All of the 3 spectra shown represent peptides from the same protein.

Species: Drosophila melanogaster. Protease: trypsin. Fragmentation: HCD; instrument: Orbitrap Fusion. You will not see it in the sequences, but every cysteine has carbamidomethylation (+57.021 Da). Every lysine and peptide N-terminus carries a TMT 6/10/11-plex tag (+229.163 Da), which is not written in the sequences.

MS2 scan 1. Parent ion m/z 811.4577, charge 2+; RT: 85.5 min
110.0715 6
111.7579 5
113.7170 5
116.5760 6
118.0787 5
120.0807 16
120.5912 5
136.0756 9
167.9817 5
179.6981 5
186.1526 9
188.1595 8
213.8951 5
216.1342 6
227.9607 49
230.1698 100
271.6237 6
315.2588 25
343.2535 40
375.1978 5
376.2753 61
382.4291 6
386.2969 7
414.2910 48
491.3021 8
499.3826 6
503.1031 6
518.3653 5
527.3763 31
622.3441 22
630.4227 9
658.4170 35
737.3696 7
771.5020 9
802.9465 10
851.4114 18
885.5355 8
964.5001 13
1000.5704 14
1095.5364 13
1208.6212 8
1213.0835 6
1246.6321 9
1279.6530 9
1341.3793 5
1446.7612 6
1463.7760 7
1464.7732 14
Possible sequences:
  LALMLNDMDK (confidence 99%)
Labelled peaks:
* 230.17 = cleaved tag
* 315.26 = a(1)
* 343.25 = b(1)
* 376.28 = y(1)
* 386.30 = a(2)
* 414.29 = b(2)
* 491.30 = y(2)
* 499.38 = a(3)
* 527.38 = b(3)
* 622.34 = y(3)
* 630.42 = a(4)
* 658.42 = b(4)
* 737.37 = y(4)
* 771.50 = b(5)
* 802.95 = p-NH3++
* 851.41 = y(5)
* 885.54 = b(6)
* 964.50 = y(6)
* 1000.57 = b(7)
* 1095.54 = y(7)
* 1208.62 = y(8)
* 1246.63 = b(9)
* 1279.65 = y(9)

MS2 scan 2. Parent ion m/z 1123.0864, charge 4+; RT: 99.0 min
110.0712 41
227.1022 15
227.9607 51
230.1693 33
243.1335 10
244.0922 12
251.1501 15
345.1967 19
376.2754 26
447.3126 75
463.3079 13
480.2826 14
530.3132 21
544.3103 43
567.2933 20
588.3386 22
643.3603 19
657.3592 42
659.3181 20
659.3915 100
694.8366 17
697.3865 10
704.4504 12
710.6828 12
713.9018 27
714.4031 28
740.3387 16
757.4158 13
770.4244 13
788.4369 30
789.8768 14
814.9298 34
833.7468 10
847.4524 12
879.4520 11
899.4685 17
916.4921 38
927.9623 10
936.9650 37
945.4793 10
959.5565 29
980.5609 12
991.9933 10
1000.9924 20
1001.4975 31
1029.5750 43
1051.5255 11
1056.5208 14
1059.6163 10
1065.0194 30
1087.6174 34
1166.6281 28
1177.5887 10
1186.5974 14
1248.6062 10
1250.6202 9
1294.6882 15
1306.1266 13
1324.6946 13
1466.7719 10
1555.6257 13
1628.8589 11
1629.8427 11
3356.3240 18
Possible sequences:
  DKEQQPELSDEDQQLQEELELLVQHLQEPDAK (confidence 99%)
Labelled peaks:
* 110.07 = imm(H)
* 227.10 = PE internal
* 230.17 = cleaved tag
* 243.13 = EL internal
* 244.09 = DQ internal
* 251.15 = HL internal
* 345.20 = b(1)
* 376.28 = y(1)
* 447.31 = y(2)
* 480.28 = b(4)++
* 544.31 = b(5)++
* 657.36 = b(7)++
* 659.39 = y(4)
* 697.39 = y(10)++
* 713.90 = b(8)++
* 714.40 = b(8)++ isotope
* 757.42 = b(9)++
* 770.42 = y(5)-H2O
* 788.44 = y(5)
* 814.93 = b(10)++
* 879.45 = b(11)++
* 899.47 = y(6)-NH3
* 916.49 = y(6)
* 927.96 = b(12)-H2O++
* 936.97 = b(12)++
* 959.56 = b(4)
* 991.99 = b(13)-H2O++
* 1000.99 = b(13)++
* 1001.50 = b(13)++ isotope
* 1029.58 = y(7)
* 1059.62 = a(5)
* 1065.02 = b(14)++
* 1087.62 = b(5)
* 1166.63 = y(8)
* 1177.59 = y(28)+++
* 1294.69 = y(9)
* 1306.13 = b(18)-NH3++
* 1628.86 = b(10)

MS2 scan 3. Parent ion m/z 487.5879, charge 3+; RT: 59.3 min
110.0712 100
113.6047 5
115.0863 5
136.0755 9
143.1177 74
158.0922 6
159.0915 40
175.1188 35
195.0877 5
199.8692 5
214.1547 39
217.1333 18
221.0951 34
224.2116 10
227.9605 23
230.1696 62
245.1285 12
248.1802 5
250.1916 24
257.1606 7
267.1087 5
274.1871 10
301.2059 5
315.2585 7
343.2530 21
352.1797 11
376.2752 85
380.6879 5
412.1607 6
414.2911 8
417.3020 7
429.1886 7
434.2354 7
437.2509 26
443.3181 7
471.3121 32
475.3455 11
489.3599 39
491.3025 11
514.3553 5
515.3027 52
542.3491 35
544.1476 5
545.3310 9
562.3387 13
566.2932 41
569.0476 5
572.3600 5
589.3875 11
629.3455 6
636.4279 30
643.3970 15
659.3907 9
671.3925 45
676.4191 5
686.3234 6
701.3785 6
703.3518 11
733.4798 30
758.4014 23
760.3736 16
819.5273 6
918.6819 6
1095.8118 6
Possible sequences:
  IGDWGHEYVR (confidence 99%)
Labelled peaks:
* 110.07 = imm(H)
* 136.08 = imm(Y)
* 158.09 = y(1)-NH3
* 159.09 = imm(W)
* 175.12 = y(1)
* 230.17 = cleaved tag
* 257.16 = y(2)-NH3
* 274.19 = y(2)
* 315.26 = a(1)
* 343.25 = b(1)
* 352.18 = y(5)++
* 380.69 = y(6)++
* 437.25 = y(3)
* 515.30 = b(3)
* 566.29 = y(4)
* 686.32 = y(5)-NH3
* 701.38 = b(4)
* 703.35 = y(5)
* 758.40 = b(5)
* 760.37 = y(6)

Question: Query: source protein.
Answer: 26S proteasome non-ATPase regulatory subunit 2 (Rpn1, Q9VW54).

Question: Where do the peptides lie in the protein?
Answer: DKEQQPELSDEDQQLQEELELLVQHLQEPDAK (36-67), IGDWGHEYVR (150-159), LALMLNDMDK (264-273).

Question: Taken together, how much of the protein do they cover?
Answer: 52 of the 919 residues, or 6%.